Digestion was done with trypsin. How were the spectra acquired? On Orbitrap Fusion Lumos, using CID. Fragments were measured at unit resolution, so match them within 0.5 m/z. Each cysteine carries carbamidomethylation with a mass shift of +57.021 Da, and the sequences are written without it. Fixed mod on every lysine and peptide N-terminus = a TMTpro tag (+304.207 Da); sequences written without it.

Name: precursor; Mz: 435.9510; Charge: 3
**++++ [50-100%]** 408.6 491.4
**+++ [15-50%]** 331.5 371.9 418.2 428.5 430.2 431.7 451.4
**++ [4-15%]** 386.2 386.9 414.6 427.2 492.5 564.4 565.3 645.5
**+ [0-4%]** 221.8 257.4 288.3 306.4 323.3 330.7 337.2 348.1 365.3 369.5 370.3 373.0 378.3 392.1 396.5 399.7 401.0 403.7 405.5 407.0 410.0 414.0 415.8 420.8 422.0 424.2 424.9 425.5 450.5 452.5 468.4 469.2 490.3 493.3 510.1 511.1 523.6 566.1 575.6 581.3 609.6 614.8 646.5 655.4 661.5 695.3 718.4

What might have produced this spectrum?
SVPGPLK, 99%

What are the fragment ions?
b4(2+)	323.3
y3(2+)	331.5
b5(2+)	371.9
y5(2+)	408.6
b6(2+)	428.5
precursor-18(3+)	430.2
y1	451.4
y1 isotope	452.5
b2	491.4
b2 isotope	492.5
y2	564.4
b4	645.5
b4 isotope	646.5
y3	661.5

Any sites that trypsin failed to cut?
There are none.

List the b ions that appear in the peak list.
b2, b4, b5 and b6.

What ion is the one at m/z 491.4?
The peak at m/z 491.4 is b2: the first 2 residues (SV), charge 1+.